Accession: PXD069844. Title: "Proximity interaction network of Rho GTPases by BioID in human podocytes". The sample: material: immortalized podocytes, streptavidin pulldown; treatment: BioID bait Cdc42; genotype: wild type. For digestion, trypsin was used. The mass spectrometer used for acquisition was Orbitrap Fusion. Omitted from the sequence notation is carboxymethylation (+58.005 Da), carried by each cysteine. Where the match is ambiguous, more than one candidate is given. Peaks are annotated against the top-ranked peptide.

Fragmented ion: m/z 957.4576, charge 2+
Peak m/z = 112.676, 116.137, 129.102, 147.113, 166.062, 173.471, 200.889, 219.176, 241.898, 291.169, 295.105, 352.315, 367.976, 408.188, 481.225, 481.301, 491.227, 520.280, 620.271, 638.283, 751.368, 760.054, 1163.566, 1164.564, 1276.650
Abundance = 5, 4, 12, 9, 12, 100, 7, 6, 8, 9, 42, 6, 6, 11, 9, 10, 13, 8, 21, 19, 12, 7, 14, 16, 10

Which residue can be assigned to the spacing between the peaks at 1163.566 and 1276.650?
The separation is 113.084, consistent with leucine or isoleucine (L/I) at residue mass 113.084.

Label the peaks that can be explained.
y1+ = 147.113 | y3+ = 291.169 | y5+ = 520.280 | y11+ = 1163.566 | y12+ = 1276.650 | b1+ = 166.062 | b2+ = 295.105 | b3+ = 408.188 | b5+ = 638.283 | b6+ = 751.368 | y1-H2O+ = 129.102 | b4-H2O+ = 491.227 | b5-H2O+ = 620.271 | y11+ isotope = 1164.564

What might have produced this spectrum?
#1 [Formyl]-HELTEISNVDVETQSGK 90%

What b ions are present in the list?
b1, b2, b3, b5 and b6.